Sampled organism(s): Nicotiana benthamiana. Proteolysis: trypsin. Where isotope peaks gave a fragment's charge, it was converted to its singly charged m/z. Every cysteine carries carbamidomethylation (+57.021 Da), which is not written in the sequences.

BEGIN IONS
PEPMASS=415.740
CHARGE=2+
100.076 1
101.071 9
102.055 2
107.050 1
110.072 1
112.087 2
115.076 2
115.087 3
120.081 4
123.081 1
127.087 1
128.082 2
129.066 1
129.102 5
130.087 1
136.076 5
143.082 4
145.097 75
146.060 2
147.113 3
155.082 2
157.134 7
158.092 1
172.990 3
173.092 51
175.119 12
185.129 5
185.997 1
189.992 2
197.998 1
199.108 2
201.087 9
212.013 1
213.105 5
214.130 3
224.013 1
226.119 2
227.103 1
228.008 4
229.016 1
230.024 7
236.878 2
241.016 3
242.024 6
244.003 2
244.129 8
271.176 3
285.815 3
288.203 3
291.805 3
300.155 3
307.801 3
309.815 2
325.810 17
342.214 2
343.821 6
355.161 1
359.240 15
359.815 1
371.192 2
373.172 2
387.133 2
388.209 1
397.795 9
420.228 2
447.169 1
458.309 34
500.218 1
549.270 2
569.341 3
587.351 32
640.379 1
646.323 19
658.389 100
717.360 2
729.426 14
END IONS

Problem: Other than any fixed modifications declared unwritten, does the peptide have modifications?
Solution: Negative.

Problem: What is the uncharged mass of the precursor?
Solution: Taking the proton mass 1.00728 off the m/z and then multiplying by 2 gives 829.465 Da.

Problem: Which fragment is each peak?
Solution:
y(1): 175.119
y(2): 288.203
y(3): 359.240
y(4): 458.309
y(5): 587.351
y(6): 658.389
y(7): 729.426
b(2): 173.092
b(3): 244.129
b(4): 373.172
y(1)-NH3: 158.092
y(2)-NH3: 271.176
y(3)-NH3: 342.214
y(5)-H2O: 569.341
y(6)-H2O: 640.379
b(2)-H2O: 155.082
b(3)-H2O: 226.119
b(4)-H2O: 355.161
a(2): 145.097
internal-AA-CO: 115.087
internal-AA: 143.082
internal-AL-CO: 157.134
internal-AL: 185.129
internal-AE: 201.087
internal-AEV: 300.155
internal-AAEV: 371.192
imm. E: 102.055
imm. R-NH3: 112.087

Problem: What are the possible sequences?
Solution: TAAEVALR (99%)